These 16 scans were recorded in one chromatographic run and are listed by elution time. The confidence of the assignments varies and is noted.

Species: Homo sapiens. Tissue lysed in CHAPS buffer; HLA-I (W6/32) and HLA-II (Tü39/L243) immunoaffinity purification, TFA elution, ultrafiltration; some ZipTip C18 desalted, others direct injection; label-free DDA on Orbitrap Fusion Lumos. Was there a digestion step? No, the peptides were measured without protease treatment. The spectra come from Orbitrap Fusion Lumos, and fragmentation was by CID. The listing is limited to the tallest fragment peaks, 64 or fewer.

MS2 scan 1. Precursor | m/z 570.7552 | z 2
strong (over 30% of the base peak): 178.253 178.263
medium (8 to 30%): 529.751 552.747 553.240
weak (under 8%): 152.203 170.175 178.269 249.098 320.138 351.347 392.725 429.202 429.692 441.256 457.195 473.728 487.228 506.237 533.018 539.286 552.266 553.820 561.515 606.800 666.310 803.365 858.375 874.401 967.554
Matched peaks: 552.266 y4, 666.310 y5 +N, 803.365 y6 +H, 874.401 y7 +A, 506.237 y8++ +H, 249.098 b2-H2O, 320.138 b3-H2O, 457.195 b4-H2O, 487.228 b8-H2O++
Putative peptide: EHAHNM[Oxidation]RVM
Posterior probability: 55%
Not ruled out: EHAHNMRVM[Oxidation] 35%
The site of the modification is ambiguous.
Taxon: Homo sapiens

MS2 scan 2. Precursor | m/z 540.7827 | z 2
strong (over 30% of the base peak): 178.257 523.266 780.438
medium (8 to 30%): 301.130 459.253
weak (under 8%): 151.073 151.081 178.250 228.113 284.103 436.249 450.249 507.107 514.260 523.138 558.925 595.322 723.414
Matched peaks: 595.322 y5, 723.414 y6 +K, 780.438 y7 +G, 459.253 y8++ +H, 301.130 b2 +YH, 450.249 b8++
Putative peptide: YHGKTGRVY
Posterior probability: 99%
Taxon: Homo sapiens

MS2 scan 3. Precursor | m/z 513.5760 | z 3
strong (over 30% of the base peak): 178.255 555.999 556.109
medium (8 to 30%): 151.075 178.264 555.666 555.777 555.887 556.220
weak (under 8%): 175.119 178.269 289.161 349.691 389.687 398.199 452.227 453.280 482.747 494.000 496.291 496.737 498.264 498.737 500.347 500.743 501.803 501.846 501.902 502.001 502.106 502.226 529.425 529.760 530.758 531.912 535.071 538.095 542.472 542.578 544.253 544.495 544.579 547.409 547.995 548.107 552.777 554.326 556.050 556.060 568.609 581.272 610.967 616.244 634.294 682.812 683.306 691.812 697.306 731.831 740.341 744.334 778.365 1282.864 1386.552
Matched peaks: 175.119 y1 +R, 289.161 y2 +N, 452.227 y3 +Y, 581.272 y4 +E, 744.334 y5 +Y, 691.812 y10++, 398.199 b6++, 544.253 b8++ +YE, 682.812 b10++ +YN, 778.365 b6-NH3, 389.687 b6-NH3++
Putative peptide: RFYGRDYEYNR
Posterior probability: 90%
Taxon: Homo sapiens

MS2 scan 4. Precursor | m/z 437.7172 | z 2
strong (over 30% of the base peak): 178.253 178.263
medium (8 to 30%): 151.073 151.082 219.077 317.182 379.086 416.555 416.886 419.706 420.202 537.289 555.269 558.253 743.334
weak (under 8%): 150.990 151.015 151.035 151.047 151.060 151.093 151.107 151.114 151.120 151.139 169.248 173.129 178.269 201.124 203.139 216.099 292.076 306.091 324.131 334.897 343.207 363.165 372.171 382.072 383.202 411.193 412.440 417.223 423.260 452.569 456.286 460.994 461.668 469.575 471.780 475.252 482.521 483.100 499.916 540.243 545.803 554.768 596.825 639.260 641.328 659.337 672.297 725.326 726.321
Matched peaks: 203.139 y2 +AL, 317.182 y3 +N, 475.252 y5 +GT, 659.337 y7 +PS, 216.099 b2 +NT, 558.253 b6, 672.297 b7 +N, 743.334 b8 +A, 641.328 y7-H2O, 540.243 b6-H2O, 725.326 b8-H2O
Putative peptide: NTPSGTNAL
Posterior probability: 90%
Taxon: Homo sapiens

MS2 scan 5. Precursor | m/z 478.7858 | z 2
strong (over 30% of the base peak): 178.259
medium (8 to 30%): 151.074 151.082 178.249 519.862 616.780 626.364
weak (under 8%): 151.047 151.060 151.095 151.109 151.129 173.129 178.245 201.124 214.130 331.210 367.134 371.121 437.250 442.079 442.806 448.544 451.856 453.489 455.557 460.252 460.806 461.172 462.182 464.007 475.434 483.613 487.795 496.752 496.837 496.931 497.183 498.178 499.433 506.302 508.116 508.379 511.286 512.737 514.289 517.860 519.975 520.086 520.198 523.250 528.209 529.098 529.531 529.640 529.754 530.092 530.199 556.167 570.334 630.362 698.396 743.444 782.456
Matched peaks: 331.210 y3 +VGR, 460.252 y4 +E, 630.362 y6 +GL, 743.444 y7 +L, 214.130 b2 +GR, 626.364 b6, 782.456 b8 +VG
Putative peptide: GRLGLEVGR
Posterior probability: 90%
Taxon: Homo sapiens

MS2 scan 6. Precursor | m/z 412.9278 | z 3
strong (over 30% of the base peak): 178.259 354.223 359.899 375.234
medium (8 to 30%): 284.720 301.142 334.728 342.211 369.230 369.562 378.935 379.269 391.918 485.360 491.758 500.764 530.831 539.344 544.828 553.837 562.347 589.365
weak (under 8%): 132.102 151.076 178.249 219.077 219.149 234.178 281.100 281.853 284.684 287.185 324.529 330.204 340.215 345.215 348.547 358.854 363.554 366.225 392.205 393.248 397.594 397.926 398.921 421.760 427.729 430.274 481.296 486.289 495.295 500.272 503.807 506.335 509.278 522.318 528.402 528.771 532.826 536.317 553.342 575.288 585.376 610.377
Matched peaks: 132.102 y1 +L, 506.335 y4 +KFV, 366.225 b5++, 430.274 b6++ +K, 503.807 b7++ +F, 553.342 b8++ +V, 421.760 b6-NH3++, 495.295 b7-NH3++, 544.828 b8-NH3++
Putative peptide: RRYVRKFVL
Posterior probability: 90%
Taxon: Homo sapiens

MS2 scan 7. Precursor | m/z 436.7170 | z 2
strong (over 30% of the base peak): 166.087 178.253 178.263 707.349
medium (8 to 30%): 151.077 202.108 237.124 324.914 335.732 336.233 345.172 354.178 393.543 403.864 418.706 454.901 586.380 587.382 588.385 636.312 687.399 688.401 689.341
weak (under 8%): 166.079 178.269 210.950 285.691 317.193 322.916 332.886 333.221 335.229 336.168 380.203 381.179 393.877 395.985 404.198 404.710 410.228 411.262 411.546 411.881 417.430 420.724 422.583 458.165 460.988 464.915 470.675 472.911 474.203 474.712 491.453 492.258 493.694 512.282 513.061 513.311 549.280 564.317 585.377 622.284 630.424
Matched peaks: 166.087 y1 +F, 237.124 y2 +A, 381.179 y4 +GS, 622.284 y7 +GPS, 492.258 b5, 549.280 b6 +G, 636.312 b7 +S, 707.349 b8 +A, 354.178 b8++, 689.341 b8-H2O, 345.172 b8-H2O++
Putative peptide: LHGPSGSAF
Posterior probability: 95%
Taxon: Homo sapiens

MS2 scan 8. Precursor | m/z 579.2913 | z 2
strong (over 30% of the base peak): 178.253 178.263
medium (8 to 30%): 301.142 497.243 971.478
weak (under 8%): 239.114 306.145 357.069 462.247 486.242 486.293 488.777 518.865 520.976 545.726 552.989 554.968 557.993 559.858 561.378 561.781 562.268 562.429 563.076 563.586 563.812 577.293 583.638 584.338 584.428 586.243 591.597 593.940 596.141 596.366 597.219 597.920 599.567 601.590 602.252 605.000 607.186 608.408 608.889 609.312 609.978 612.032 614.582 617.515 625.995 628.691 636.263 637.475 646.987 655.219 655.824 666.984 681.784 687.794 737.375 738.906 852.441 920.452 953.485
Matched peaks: 306.145 y2 +TW, 462.247 y3 +R, 609.312 y4 +F, 737.375 y5 +Q, 971.478 y7 +SF, 486.242 y7++, 852.441 b7, 953.485 b8 +T
Putative peptide: SVSFQFRTW
Posterior probability: 90%

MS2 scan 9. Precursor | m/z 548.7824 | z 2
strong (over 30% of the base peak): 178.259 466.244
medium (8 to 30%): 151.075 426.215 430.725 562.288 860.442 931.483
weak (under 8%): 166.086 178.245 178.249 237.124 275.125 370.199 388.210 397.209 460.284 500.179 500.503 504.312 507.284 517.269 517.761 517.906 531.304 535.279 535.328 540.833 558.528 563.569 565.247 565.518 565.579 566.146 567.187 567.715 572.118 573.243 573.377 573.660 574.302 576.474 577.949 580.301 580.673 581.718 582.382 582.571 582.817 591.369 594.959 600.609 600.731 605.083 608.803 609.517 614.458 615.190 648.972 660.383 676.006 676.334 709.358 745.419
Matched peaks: 166.086 y1 +F, 237.124 y2 +A, 562.288 y5 +PLD, 709.358 y6 +F, 275.125 b2 +HH, 388.210 b3 +L, 535.279 b4 +F, 745.419 b6 +PL, 860.442 b7 +D, 430.725 b7++, 931.483 b8 +A, 466.244 b8++, 370.199 b3-H2O, 517.269 b4-H2O, 507.284 a4, 397.209 int. PLDA
Putative peptide: HHLFPLDAF
Posterior probability: 99%

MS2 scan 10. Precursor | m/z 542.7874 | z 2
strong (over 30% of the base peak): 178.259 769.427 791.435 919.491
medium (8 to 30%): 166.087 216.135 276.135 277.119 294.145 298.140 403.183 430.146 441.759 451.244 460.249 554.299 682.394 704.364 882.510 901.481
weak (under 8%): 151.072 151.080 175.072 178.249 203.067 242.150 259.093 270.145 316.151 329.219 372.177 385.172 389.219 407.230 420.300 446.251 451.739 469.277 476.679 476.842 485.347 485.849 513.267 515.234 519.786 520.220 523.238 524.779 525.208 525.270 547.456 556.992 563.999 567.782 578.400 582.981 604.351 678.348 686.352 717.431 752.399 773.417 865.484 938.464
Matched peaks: 166.087 y1 +F, 294.145 y2 +Q, 407.230 y3 +L, 554.299 y4 +F, 682.394 y5 +K, 769.427 y6 +S, 882.510 y7 +I, 441.759 y7++, 203.067 b2 +DS, 316.151 b3 +I, 403.183 b4 +S, 678.348 b6 +KF, 791.435 b7 +L, 919.491 b8 +Q, 460.249 b8++, 276.135 y2-H2O, 277.119 y2-NH3, 389.219 y3-H2O, 752.399 y6-NH3, 865.484 y7-NH3, 298.140 b3-H2O, 385.172 b4-H2O, 513.267 b5-H2O, 773.417 b7-H2O, 901.481 b8-H2O, 451.244 b8-H2O++, 451.739 b8-NH3++, 175.072 a2, 216.135 int. SK, 242.150 int. LQ, 329.219 int. ISK
Putative peptide: DSISKFLQF
Posterior probability: 99%

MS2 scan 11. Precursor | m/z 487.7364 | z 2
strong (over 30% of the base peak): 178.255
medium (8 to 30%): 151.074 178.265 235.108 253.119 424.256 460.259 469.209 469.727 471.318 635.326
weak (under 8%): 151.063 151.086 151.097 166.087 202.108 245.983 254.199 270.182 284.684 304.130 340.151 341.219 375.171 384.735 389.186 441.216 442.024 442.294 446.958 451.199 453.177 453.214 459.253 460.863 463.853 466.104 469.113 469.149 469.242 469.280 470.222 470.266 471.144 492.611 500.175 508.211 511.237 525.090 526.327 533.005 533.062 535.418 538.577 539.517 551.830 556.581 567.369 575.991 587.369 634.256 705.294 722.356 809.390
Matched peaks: 166.087 y1 +F, 253.119 y2 +S, 340.151 y3 +S, 634.256 y5 +M[Oxidation]F, 705.294 y6 +A, 270.182 b3 +GVI, 341.219 b4 +A, 635.326 b6 +M[Oxidation]F, 722.356 b7 +S, 809.390 b8 +S, 235.108 y2-H2O, 469.209 y4-H2O, 424.256 b5-CH4SO
Putative peptide: GVIAM[Oxidation]FSSF
Posterior probability: 99%
Taxon: Homo sapiens

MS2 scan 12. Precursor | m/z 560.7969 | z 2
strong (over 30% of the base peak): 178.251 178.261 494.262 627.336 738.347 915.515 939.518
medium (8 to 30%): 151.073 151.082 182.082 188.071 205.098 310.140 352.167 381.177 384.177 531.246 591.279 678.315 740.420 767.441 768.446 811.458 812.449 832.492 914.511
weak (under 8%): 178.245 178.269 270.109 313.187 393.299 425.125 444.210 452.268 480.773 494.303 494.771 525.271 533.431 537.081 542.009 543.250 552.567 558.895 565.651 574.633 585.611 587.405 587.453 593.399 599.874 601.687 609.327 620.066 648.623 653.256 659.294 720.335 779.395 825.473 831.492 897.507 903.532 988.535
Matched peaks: 182.082 y1 +Y, 310.140 y2 +Q, 381.177 y3 +A, 494.262 y4 +L, 779.395 y7 +DGL, 627.336 b6, 740.420 b7 +L, 811.458 b8 +A, 939.518 b9 +Q, 609.327 b6-H2O, 313.187 int. LAQ
Putative peptide: EVLDGLLAQY
Posterior probability: 99%
Taxon: Homo sapiens
Further peaks fit a co-eluting peptide: DNTIFFTTY/2 at m/z 561.26, with 384.177 y3, 444.210 b4, 531.246 y4, 591.279 b5, 678.315 y5, 738.347 b6

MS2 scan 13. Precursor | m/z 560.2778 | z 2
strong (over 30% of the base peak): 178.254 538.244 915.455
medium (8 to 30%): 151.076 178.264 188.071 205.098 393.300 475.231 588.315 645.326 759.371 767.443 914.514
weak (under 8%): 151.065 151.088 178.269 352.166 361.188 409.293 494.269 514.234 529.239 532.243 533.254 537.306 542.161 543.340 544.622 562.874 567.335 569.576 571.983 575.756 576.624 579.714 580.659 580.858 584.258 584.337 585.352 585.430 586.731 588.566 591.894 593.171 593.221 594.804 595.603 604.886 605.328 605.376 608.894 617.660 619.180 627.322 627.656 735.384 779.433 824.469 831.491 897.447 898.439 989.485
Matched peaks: 205.098 y1 +W, 361.188 y3 +GV, 475.231 y4 +N, 588.315 y5 +L, 735.384 y6 +F, 532.243 b5, 645.326 b6 +L, 759.371 b7 +N, 915.455 b9 +GV, 514.234 b5-H2O, 897.447 b9-H2O, 898.439 b9-NH3
Putative peptide: EAPSFLNGVW
Posterior probability: 99%
Taxon: Homo sapiens

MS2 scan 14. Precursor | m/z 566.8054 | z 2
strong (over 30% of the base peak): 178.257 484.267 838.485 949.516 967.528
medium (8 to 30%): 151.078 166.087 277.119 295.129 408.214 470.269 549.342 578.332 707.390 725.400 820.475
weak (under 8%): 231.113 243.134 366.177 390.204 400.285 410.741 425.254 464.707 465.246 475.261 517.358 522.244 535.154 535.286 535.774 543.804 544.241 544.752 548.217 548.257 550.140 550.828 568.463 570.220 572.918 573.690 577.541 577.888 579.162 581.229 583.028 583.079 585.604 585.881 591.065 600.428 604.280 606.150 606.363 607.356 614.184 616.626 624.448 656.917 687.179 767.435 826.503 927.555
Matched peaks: 166.087 y1 +F, 295.129 y2 +E, 408.214 y3 +L, 767.435 y6 +VLF, 366.177 b3 +EVH, 465.246 b4 +V, 578.332 b5 +L, 725.400 b6 +F, 838.485 b7 +L, 967.528 b8 +E, 484.267 b8++, 277.119 y2-H2O, 390.204 y3-H2O, 707.390 b6-H2O, 820.475 b7-H2O, 410.741 b7-H2O++, 949.516 b8-H2O, 475.261 b8-H2O++, 243.134 int. LE
Putative peptide: EVHVLFLEF
Posterior probability: 99%
Taxon: Homo sapiens

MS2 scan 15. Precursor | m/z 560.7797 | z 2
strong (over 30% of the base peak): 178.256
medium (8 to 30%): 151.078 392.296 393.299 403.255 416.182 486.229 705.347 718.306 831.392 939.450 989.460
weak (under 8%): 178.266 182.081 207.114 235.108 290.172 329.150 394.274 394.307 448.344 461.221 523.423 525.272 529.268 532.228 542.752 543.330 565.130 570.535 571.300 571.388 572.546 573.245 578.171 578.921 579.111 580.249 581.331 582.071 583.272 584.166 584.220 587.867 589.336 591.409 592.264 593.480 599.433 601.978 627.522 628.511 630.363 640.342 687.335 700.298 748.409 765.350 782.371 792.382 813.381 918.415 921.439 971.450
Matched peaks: 290.172 y3 +SAI, 403.255 y4 +L, 589.336 y5 +W, 532.228 b5, 718.306 b6 +W, 831.392 b7 +L, 918.415 b8 +S, 989.460 b9 +A, 700.298 b6-H2O, 813.381 b7-H2O, 971.450 b9-H2O
Putative peptide: TTVDDWLSAI
Posterior probability: 90%
Taxon: Homo sapiens
Further peaks fit a co-eluting peptide: EVTDFLSFY/2 at m/z 560.76, with 182.081 y1, 329.150 y2, 416.182 y3, 529.268 y4, 592.264 b5, 705.347 b6, 792.382 b7, 939.450 b8

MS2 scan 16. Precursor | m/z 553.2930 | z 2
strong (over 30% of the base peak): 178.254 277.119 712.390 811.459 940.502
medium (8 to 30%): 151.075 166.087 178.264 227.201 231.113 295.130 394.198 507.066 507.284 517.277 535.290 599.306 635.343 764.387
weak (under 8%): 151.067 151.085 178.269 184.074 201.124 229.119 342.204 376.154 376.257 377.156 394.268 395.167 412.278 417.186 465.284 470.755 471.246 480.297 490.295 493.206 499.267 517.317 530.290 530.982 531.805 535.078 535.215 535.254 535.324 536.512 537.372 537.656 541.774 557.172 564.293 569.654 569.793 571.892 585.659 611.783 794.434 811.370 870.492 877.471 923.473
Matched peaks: 166.087 y1 +F, 295.130 y2 +E, 394.198 y3 +V, 507.284 y4 +L, 635.343 y5 +Q, 764.387 y6 +E, 877.471 y7 +I, 229.119 b2 +DI, 342.204 b3 +I, 471.246 b4 +E, 599.306 b5 +Q, 712.390 b6 +L, 811.459 b7 +V, 940.502 b8 +E, 277.119 y2-H2O, 794.434 b7-NH3, 923.473 b8-NH3, 201.124 a2
Putative peptide: DIIEQLVEF
Posterior probability: 99%
Taxon: Homo sapiens